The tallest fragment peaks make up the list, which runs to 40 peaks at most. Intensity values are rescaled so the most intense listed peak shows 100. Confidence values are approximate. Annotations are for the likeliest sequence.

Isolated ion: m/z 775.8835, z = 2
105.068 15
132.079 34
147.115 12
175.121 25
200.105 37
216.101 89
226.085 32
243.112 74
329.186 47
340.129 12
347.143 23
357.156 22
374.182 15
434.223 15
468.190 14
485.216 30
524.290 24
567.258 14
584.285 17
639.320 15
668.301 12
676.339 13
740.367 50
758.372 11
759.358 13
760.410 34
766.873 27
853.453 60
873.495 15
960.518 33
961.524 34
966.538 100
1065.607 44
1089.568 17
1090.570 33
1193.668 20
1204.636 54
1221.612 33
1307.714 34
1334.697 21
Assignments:
- y1+, 147.115
- b2+, 200.105
- b3+, 347.143
- y13++, 676.339
- y14++, 740.367
- y10+, 960.518
- y10+ iso1, 961.524
- y11-H2O+, 1089.568
- y12+, 1204.636
Ranked matches:
1) AQM(+15.99)PFGSIVAEAGEK (confidence 0.90)
Modifications: oxidation on M3; Elemental formula: C67H107N17O23S; Theoretical neutral mass: 1549.7446 Da; Error: +5.0 ppm; Matched intensity: 22%; Bonds covered: 5 of 14; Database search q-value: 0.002; Source protein: Nitroreductase family protein (RAK27_17615, A0AAW9JVB8); Protein positions: 172-186; Species: Carnobacterium maltaromaticum; Stretches of unproven order: P4-F5, G6-E14
Another precursor seems to contribute: NQNQVLLTDTTFR, charge 2, m/z 775.41; its peaks: y1+ 175.121, b2+ 243.112, b3+ 357.156, b4+ 485.216, y4+ 524.290, b5+ 584.285, y5+ 639.320, y7+ 853.453, y8+ 966.538, y9+ 1065.607, y10+ 1193.668, y11+ 1307.714

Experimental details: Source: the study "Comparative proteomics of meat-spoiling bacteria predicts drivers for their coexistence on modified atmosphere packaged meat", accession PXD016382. Conditions of this sample: material: bacterial cells; medium: meat simulation medium; time: exponential growth phase. Protein cleavage by trypsin. Acquisition details: instrument Q Exactive HF-X, fragmentation HCD.